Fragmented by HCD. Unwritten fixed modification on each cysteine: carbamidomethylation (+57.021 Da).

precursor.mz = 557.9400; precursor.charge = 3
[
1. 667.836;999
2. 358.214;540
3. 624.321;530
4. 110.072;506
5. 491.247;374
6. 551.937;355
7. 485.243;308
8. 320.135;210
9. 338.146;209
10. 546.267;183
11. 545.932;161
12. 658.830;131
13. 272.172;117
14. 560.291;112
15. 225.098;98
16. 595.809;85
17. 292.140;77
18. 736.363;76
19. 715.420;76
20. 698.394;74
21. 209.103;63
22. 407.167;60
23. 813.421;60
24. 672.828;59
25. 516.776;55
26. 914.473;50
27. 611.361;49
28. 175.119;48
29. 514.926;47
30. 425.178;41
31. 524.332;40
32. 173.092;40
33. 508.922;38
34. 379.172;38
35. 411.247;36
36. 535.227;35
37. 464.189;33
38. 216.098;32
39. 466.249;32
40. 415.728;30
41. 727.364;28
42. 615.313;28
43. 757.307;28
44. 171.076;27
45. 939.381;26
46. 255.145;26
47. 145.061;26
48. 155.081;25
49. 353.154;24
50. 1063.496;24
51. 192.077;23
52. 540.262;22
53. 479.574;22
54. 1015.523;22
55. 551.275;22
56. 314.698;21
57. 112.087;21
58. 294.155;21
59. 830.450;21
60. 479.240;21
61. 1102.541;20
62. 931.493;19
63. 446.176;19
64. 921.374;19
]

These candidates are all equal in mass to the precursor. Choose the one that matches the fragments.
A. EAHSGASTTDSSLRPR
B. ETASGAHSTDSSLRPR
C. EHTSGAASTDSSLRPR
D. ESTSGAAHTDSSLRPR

Candidate A, EAHSGASTTDSSLRPR. Matched b and y ions per candidate: 17 for A, 9 for B, 9 for C and 9 for D.

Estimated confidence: 99%
Explained peaks: 667.836 (y13 2+), 358.214 (y6 2+), 624.321 (y12 2+), 110.072 (imm. H), 491.247 (y14 3+), 551.937 (precursor-H2O 3+), 320.135 (b3-H2O), 338.146 (b3), 658.830 (y13-H2O 2+), 272.172 (y2), 560.291 (y10 2+), 225.098 (internal-HS), 595.809 (y11 2+), 736.363 (y14 2+), 715.420 (y6), 698.394 (y6-NH3), 209.103 (internal-AH), 407.167 (b4-H2O), 813.421 (y7-NH3), 516.776 (y9 2+), 914.473 (y8-NH3), 611.361 (y5-NH3), 175.119 (y1), 514.926 (y15 3+), 425.178 (b4), 524.332 (y4-NH3), 173.092 (a2), 411.247 (y3-NH3), 535.227 (b6-H2O), 464.189 (b5-H2O), 216.098 (internal-SGA), 466.249 (y8 2+), 415.728 (y7 2+), 727.364 (y14-H2O 2+), 615.313 (y12-H2O 2+), 939.381 (b10-H2O), 255.145 (y2-NH3), 145.061 (internal-SG), 353.154 (internal-AHSG), 1015.523 (y9-NH3), 314.698 (y5 2+), 112.087 (imm. R-NH3), 830.450 (y7), 1102.541 (y10-NH3), 931.493 (y8)